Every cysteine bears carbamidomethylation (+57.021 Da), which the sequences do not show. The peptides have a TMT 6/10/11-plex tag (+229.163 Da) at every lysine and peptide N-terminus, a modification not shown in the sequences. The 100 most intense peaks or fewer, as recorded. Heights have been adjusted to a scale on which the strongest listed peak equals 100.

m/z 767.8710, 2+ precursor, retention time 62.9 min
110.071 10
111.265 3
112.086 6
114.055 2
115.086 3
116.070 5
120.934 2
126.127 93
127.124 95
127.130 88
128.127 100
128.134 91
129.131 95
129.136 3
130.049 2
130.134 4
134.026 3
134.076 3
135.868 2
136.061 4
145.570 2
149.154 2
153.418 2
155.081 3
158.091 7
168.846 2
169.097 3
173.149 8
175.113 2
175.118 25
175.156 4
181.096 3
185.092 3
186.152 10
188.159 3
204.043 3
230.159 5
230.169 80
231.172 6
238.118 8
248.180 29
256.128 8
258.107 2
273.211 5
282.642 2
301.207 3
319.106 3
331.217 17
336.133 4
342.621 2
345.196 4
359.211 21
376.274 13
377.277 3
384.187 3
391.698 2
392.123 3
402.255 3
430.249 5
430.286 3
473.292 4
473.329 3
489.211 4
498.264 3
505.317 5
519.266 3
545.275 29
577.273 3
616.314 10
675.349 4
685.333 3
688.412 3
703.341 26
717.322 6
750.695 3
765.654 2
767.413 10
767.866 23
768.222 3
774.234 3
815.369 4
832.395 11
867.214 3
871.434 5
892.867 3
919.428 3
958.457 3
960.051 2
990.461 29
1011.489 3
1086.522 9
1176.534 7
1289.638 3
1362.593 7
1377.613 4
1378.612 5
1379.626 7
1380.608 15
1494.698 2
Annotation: none
Peptide call: no reliable match
Precursor neutral mass: 1533.727 Da

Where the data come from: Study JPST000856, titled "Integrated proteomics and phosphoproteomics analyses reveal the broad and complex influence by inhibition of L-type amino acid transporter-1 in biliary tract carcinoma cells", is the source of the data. The sample was taken from Homo sapiens. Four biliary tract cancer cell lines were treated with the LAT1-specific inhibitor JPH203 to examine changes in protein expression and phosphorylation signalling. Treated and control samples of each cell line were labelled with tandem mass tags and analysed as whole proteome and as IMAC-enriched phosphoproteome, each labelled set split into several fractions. Experimental condition: strain: HuCCT1; material: biliary tract cancer cells; extract: whole proteome. Digestion of the proteins employed trypsin. Instrument used: Q Exactive.